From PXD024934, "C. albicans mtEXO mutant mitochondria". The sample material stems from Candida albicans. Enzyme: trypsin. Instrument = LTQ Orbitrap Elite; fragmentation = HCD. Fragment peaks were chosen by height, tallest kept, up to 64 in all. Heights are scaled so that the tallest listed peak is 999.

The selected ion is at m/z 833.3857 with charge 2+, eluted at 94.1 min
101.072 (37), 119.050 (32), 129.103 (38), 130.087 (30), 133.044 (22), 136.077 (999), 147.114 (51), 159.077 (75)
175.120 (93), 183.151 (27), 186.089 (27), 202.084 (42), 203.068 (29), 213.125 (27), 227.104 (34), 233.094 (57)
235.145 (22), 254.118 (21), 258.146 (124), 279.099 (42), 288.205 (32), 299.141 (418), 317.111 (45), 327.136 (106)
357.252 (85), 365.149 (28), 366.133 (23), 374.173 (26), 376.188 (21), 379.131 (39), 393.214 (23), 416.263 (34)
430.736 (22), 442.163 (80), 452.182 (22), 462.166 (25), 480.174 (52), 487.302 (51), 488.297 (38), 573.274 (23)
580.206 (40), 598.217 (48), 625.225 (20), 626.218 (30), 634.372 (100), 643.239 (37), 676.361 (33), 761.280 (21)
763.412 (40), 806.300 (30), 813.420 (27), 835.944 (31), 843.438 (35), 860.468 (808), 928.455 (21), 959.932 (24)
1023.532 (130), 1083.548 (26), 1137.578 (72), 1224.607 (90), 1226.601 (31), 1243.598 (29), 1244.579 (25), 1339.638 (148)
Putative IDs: {"YYDSNYPEFAQLR": 0.99}
Elemental formula: C77H104N18O24
Monoisotopic mass: 1664.7471 Da
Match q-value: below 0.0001
Protein: V-type proton ATPase catalytic subunit A (TFP1, Q5AJB1)
Position in protein: 471-483
Organism: Candida albicans
Neutral mass: 1664.757 Da
Labelled peaks: 136.077 is imm Y; 860.468 is y7; 299.141 is a2; 1339.638 is y11; 1023.532 is y8; 327.136 is b2; 634.372 is y5; 175.120 is y1; 1224.607 is y10; 442.163 is b3; 1137.578 is y9; 480.174 is int. YDSN; 487.302 is y4; 317.111 is int. DSN; 279.099 is int. YD; 202.084 is int. SN; 763.412 is y6; 101.072 is imm Q; 643.239 is b5; 843.438 is y7-NH3; 227.104 is int. PE; 416.263 is y3; 288.205 is y2; 626.218 is b5-NH3; 806.300 is b6; 203.068 is int. DS; 365.149 is int. SNY; 374.173 is int. PEF; 573.274 is int. PEFAQ; 366.133 is int. YDS; 430.736 is y7 2+; 625.225 is b5-H2O